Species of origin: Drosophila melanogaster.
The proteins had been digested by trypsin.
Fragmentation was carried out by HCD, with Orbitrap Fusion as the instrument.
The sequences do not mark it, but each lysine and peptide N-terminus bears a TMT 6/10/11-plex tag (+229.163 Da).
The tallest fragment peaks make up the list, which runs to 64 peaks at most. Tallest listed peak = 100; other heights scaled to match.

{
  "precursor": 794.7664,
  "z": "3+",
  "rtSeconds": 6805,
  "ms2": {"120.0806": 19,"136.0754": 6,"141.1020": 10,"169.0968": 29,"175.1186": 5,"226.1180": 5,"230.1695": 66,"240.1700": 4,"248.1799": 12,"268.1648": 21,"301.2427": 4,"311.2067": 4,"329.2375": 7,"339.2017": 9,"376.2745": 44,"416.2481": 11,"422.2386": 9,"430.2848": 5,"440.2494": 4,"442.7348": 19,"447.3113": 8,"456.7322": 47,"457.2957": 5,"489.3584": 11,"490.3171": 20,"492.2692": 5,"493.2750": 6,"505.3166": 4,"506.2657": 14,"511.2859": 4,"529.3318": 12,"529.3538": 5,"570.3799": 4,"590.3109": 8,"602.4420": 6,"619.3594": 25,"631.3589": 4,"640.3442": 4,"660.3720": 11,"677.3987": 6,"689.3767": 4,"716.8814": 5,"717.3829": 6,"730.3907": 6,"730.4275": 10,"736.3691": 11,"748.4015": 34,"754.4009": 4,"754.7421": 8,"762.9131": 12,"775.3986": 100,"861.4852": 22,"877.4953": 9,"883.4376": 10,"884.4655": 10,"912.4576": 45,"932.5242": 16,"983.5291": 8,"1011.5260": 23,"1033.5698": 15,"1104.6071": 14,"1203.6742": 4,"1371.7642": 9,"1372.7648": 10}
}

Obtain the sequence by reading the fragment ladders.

For the precursor at m/z 794.7664 in charge state 3+, the neutral mass is 2381.277 Da.

y series, C-terminal residue first, counted from water plus a proton (19.018):
y1 376.2745: +357.2567 = K(+229.16)
y2 490.3171: +114.0426 = N
y3 619.3594: +129.0423 = E
y4 748.4015: +129.0421 = E
y5 861.4852: +113.0837 = L/I
y6 932.5242: +71.0390 = A
y7 1033.5698: +101.0456 = T
y8 1104.6071: +71.0373 = A
y9 1203.6742: +99.0671 = V
y11 1371.7642: +168.0900 = a gap, perhaps A + P
Intact peptide (MH+) less the final y ion: 1010.52 = residues left unassigned

Beginning at a proton (1.007), read the b ions from the N-terminus:
b1 416.2481: +415.2408 = W with the terminal +229.16
b2 529.3318: +113.0837 = L/I
b3 660.3720: +131.0402 = M
b4 775.3986: +115.0266 = D
b5 912.4576: +137.0590 = H
b6 1011.5260: +99.0684 = V

From these steps alone: WLMDHV[168.0900]VATALEENK. Any L could be I.

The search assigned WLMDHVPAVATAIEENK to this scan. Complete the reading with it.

Gap 168.0900 -> PA (168.090)
Peptide mass: 2381.282 Da (calculated).

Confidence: 0.99
What each peak is: 141.1020 int. PA-CO | 169.0968 int. PA | 230.1695 tag ion | 268.1648 int. VPA | 339.2017 int. PAVA | 376.2745 y1 | 416.2481 b1 | 422.2386 y5-H2O(2+) | 440.2494 int. PAVAT | 456.7322 b5(2+) | 490.3171 y2 | 506.2657 b6(2+) | 511.2859 int. PAVATA | 529.3318 b2 | 590.3109 b8(2+) | 619.3594 y3 | 660.3720 b3 | 716.8814 b11-H2O(2+) | 717.3829 b11-H2O(2+) 13C | 730.3907 y4-H2O | 748.4015 y4 | 775.3986 b4 | 861.4852 y5 | 884.4655 a5 | 912.4576 b5 | 932.5242 y6 | 983.5291 a6 | 1011.5260 b6 | 1033.5698 y7 | 1104.6071 y8 | 1203.6742 y9 | 1371.7642 y11 | 1372.7648 y11 13C